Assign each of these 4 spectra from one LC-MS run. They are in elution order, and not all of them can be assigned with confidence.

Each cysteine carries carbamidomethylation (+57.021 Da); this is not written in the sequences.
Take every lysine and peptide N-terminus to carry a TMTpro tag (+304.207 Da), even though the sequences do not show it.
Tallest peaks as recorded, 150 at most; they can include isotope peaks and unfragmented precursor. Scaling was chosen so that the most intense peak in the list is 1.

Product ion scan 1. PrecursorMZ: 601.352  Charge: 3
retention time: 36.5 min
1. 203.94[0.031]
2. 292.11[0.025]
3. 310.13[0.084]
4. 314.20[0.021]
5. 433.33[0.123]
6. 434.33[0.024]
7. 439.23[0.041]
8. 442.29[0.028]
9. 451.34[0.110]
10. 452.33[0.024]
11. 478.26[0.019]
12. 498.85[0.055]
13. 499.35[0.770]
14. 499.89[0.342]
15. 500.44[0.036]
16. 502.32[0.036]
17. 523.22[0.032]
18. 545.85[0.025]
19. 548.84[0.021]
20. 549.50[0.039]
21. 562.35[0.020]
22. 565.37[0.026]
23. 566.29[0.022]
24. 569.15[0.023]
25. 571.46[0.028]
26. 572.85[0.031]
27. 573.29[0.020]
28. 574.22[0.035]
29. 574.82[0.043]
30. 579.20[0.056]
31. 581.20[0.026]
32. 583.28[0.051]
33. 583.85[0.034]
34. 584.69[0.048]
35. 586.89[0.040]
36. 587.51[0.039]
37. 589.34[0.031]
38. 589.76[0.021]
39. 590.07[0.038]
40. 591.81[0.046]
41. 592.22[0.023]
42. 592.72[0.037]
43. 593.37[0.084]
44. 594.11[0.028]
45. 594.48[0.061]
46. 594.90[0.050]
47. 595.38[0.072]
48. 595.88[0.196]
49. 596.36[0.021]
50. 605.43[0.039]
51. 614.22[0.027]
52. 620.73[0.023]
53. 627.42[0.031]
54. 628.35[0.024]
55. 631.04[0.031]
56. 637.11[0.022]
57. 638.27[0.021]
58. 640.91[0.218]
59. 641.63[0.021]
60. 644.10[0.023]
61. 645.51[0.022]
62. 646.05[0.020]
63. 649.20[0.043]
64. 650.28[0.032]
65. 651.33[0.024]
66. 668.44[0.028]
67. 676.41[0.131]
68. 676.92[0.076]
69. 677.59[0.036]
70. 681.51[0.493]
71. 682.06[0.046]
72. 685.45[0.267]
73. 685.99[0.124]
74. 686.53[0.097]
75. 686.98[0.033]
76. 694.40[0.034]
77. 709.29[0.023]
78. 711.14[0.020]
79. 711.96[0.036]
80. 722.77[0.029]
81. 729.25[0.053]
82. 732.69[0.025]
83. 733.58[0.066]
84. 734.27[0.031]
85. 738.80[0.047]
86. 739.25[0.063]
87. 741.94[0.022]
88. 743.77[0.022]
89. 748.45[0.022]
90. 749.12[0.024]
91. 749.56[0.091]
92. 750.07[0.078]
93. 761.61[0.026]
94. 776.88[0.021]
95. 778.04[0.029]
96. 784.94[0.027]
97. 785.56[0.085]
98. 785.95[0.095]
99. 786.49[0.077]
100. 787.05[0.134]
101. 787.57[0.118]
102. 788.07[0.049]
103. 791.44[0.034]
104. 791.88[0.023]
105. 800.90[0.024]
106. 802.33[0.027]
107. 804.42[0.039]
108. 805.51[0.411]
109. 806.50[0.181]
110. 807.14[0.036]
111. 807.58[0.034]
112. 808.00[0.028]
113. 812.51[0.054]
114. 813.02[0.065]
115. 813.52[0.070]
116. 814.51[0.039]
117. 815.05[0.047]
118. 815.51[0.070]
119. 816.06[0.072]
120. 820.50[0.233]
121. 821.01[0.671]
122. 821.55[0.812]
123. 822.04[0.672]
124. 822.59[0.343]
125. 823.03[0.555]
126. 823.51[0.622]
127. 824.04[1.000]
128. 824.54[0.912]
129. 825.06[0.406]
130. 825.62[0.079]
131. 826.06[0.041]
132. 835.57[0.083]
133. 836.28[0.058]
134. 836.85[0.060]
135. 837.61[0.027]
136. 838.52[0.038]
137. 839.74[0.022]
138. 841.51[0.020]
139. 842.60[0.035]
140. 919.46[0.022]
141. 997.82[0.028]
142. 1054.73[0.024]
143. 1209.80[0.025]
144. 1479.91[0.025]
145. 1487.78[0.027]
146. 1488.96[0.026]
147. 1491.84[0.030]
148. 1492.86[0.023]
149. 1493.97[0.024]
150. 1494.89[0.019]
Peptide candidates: {"QCPDNKK": 0.65}
Measured neutral mass: 1801.034 Da
Interpreted peaks: [(451.34, "y1"), (997.82, "y3"), (499.35, "y3²⁺"), (1209.80, "y5"), (685.45, "y6²⁺"), (433.33, "b1"), (593.37, "b2"), (805.51, "b4"), (919.46, "b5"), (565.37, "a2"), (676.41, "b6²⁺ or y6-H2O²⁺"), (452.33, "y1 iso1"), (806.50, "b4 iso1")]

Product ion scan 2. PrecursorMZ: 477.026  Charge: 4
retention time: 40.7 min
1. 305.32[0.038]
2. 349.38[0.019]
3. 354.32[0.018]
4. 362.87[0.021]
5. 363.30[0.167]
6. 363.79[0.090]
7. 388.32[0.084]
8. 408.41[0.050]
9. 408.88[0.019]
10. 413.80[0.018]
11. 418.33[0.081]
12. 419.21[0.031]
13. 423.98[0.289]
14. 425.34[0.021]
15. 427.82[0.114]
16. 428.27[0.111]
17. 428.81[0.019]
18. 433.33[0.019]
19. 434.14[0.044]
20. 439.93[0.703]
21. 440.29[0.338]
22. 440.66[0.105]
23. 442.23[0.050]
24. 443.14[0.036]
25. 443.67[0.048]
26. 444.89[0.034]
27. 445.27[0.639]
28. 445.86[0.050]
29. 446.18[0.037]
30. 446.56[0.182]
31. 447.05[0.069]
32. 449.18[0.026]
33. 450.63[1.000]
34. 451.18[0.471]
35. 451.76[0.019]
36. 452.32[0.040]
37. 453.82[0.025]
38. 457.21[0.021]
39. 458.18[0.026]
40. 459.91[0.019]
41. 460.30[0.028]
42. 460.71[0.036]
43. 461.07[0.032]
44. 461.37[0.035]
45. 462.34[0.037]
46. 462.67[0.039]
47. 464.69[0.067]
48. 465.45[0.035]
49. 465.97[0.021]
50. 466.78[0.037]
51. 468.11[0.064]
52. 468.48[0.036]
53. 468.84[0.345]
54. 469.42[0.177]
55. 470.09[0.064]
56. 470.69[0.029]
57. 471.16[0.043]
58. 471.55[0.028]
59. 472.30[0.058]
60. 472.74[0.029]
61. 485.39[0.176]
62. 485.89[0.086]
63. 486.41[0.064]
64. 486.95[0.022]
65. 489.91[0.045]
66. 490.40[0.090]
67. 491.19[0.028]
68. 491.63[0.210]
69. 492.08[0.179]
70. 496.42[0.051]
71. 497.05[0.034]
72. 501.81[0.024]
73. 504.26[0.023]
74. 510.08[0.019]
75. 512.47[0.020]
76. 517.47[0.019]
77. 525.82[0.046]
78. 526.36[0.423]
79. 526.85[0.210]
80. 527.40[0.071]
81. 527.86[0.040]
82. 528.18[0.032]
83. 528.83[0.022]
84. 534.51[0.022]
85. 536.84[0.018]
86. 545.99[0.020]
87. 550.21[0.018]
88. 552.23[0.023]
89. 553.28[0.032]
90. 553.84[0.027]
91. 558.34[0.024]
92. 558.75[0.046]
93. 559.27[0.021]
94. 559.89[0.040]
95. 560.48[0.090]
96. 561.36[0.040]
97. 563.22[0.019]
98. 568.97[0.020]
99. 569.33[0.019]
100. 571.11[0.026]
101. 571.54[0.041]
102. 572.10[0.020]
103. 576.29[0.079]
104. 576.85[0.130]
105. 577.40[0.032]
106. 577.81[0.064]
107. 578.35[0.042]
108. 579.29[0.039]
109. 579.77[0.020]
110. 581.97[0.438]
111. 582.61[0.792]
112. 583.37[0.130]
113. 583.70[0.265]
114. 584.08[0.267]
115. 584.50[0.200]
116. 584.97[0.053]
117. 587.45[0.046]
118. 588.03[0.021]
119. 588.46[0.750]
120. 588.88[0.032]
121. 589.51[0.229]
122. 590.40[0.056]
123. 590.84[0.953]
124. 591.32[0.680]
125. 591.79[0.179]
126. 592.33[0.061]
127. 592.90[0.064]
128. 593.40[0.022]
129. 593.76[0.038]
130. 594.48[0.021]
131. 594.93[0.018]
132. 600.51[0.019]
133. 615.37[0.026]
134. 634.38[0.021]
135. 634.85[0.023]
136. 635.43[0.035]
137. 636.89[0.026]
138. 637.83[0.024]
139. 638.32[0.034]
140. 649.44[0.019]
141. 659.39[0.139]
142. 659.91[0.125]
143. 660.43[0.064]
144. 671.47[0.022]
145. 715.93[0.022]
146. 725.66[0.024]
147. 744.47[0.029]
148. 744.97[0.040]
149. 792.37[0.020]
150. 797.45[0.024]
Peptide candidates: {"LGIHEDSQNRK": 0.70}
Measured neutral mass: 1904.075 Da
Interpreted peaks: [(451.18, "y1"), (468.84, "y5²⁺"), (526.36, "y6²⁺"), (590.84, "y7²⁺"), (659.39, "y8²⁺"), (439.93, "y8³⁺"), (418.33, "b1"), (588.46, "b3"), (363.30, "b4²⁺"), (427.82, "b5²⁺"), (485.39, "b6²⁺"), (560.48, "a3"), (419.21, "b1 iso1")]

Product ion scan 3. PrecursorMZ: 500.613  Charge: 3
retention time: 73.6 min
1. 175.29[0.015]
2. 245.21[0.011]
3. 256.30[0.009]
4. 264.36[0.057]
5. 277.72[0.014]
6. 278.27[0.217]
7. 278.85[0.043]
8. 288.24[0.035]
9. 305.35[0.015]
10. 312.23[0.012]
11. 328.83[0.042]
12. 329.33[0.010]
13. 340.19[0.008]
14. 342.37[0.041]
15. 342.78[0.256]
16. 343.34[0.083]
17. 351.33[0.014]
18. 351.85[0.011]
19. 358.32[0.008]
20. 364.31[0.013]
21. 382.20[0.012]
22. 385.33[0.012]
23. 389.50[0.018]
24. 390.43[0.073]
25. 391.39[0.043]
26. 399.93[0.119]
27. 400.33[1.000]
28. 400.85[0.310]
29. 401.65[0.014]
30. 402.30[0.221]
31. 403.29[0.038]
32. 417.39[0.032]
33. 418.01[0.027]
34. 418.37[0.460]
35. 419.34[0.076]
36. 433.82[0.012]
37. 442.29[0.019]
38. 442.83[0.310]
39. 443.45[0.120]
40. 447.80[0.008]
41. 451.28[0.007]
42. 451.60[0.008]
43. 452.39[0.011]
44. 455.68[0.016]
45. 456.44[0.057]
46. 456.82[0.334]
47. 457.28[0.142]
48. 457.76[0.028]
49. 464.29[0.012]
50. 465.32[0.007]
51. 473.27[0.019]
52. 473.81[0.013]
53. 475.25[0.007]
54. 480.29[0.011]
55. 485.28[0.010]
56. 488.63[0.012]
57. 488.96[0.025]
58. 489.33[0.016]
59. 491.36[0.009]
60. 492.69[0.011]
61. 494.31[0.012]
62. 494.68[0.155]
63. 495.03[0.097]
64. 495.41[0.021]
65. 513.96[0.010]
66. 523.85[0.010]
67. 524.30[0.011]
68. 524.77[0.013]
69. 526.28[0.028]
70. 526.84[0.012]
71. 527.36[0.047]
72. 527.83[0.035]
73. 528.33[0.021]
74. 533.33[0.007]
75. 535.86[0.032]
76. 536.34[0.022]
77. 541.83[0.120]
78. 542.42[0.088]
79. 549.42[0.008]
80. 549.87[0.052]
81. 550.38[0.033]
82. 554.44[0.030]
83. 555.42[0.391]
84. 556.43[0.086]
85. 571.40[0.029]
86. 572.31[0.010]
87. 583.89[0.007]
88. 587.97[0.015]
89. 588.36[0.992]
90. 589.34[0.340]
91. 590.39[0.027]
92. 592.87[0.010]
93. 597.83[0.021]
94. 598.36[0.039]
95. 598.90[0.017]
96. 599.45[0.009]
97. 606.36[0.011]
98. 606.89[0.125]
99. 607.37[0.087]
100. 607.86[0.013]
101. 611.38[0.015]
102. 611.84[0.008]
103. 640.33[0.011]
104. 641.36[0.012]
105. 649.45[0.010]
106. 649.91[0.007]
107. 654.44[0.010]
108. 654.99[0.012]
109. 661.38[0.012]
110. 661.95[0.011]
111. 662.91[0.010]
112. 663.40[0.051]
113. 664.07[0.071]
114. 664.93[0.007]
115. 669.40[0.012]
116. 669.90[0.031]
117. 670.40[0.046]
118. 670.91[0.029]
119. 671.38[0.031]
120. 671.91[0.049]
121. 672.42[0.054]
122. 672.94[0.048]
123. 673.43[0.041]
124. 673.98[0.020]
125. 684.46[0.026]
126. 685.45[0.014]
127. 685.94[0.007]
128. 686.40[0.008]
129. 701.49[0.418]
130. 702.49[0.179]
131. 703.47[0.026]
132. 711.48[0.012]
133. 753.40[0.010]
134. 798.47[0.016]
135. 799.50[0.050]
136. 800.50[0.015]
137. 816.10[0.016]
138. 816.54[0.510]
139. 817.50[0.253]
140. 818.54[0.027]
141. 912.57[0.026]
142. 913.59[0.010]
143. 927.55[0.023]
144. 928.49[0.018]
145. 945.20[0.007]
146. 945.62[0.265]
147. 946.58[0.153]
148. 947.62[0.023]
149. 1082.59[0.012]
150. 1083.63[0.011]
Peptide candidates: {"IHEQDERIR": 0.75}
Measured neutral mass: 1498.817 Da
Interpreted peaks: [(288.24, "y2"), (816.54, "y6"), (945.62, "y7"), (541.83, "y8²⁺"), (418.37, "b1"), (555.42, "b2"), (684.46, "b3"), (342.78, "b3²⁺"), (606.89, "b7²⁺"), (663.40, "b8²⁺"), (442.83, "b8³⁺"), (399.93, "y6-H2O²⁺"), (390.43, "a1"), (527.36, "a2"), (278.27, "b2²⁺ or y4-H2O²⁺"), (494.68, "parent-H2O³⁺"), (419.34, "b1 iso1"), (556.43, "b2 iso1"), (685.45, "b3 iso1"), (817.50, "y6 iso1"), (946.58, "y7 iso1")]

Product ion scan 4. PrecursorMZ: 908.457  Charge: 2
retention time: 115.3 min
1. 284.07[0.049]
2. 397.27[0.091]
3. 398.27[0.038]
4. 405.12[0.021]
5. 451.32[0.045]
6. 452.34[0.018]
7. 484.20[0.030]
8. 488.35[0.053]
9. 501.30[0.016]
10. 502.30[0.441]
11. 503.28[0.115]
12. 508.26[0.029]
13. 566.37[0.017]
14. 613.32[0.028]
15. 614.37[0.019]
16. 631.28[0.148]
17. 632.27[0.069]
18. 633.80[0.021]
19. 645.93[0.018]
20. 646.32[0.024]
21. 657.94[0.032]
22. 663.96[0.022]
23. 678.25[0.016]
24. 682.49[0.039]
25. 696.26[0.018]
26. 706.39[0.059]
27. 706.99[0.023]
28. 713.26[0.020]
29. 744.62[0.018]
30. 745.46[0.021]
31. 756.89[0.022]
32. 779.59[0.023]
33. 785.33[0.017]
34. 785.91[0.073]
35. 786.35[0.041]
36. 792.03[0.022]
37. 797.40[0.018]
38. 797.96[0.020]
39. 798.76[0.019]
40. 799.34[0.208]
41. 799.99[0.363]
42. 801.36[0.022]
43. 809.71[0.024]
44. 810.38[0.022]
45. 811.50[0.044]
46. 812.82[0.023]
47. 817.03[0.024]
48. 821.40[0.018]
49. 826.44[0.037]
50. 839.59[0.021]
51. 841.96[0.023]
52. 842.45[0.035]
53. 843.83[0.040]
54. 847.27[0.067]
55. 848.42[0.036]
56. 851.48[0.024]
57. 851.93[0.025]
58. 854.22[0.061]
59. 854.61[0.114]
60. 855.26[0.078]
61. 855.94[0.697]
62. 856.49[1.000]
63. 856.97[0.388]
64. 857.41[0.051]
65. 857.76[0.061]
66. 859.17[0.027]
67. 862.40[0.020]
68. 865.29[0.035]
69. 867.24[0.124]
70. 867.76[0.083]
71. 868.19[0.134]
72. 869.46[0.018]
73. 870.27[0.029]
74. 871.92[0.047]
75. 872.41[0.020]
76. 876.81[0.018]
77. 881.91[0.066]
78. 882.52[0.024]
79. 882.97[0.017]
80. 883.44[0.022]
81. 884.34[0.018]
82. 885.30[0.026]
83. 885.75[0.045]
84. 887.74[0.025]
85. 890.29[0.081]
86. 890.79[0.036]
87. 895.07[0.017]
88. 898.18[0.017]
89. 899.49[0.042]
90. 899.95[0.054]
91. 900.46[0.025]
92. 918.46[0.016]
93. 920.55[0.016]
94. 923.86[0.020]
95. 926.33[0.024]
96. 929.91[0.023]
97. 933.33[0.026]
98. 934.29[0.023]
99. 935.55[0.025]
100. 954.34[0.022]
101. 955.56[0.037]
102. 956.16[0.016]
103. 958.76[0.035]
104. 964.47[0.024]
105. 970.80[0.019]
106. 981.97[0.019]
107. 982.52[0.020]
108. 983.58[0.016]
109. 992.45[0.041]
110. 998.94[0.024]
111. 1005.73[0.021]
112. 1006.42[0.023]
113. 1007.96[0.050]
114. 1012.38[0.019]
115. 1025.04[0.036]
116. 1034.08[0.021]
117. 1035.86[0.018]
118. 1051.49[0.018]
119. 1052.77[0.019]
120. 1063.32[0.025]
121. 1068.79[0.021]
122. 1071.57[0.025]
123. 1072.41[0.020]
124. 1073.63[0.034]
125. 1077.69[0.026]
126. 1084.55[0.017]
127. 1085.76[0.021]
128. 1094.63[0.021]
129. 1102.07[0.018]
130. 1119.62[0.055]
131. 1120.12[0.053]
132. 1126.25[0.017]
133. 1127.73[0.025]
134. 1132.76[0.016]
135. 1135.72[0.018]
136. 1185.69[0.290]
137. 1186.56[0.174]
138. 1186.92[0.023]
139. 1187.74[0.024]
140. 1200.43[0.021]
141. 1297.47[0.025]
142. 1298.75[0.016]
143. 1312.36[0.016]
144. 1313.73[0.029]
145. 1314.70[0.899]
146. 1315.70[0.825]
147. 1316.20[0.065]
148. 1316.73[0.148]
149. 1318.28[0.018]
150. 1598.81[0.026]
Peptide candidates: {"TLYETCIEPWLS": 0.65}
Measured neutral mass: 1814.899 Da
Interpreted peaks: [(405.12, "y3"), (502.30, "y4"), (631.28, "y5"), (682.49, "b3"), (811.50, "b4"), (1185.69, "b7"), (1314.70, "b8"), (613.32, "y5-H2O"), (503.28, "y4 iso1"), (632.27, "y5 iso1"), (1186.56, "b7 iso1"), (1315.70, "b8 iso1")]

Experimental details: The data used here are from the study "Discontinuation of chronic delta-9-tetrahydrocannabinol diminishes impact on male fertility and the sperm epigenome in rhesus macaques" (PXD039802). Sampled organism(s): Macaca mulatta. Sample details: run type: fraction series; material: seminal fluid; mixed conditions: pre-THC, moderate THC, heavy THC and post-discontinuation samples plus pooled reference. Protein digestion was performed with trypsin. Data were collected on Orbitrap Fusion. Fragment masses are of low resolution, good to about 0.5 m/z.